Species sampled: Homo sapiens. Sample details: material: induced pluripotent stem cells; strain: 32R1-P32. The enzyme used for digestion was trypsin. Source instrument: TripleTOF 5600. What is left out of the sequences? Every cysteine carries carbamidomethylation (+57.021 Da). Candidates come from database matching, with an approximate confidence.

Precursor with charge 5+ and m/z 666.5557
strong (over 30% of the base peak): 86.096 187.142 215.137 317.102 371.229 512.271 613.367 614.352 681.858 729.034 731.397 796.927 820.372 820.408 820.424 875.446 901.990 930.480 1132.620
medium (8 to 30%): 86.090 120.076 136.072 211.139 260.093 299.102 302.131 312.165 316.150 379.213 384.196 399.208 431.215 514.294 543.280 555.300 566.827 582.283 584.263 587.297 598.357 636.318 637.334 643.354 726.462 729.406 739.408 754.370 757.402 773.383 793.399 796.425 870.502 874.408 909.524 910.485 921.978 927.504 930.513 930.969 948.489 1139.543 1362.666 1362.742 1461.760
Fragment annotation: y8 = 820.408; y9 +K = 948.489; y11 +AL = 1132.620; y13++ +TE = 681.858; y14 +V = 1461.760; y14++ = 731.397; y17++ +PLM = 901.990; y18++ +G = 930.480; y25+++ = 820.424; b2 +TI = 215.137; b4 +TD = 431.215; b6 +VI = 643.354; b7 +N = 757.402; b8 +I = 870.502; b9 +G = 927.504; y3-NH3 = 312.165; y18-NH3++ = 921.978; b5-H2O = 512.271; b7-H2O = 739.408; b9-NH3 = 910.485; a2 = 187.142; int. TDV = 316.150; int. GPLM = 399.208; immonium L/I = 86.096
Peptide call: TITDVINIGIGGSDLGPLMVTEALKPYSSGGPR
Certainty: 0.90
Alternatives: nothing close
Formula: C146H242N38O48S; Monoisotopic mass: 3327.7384 Da; Precursor error: +1.1 ppm; Bond coverage: 13 of 32; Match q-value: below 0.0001; Organism: Homo sapiens; Stretches of unproven order: T1-I2, T3-D4, V5-I6, I10-L15, P17-M19, T21-E22, A23-L24, P26-R33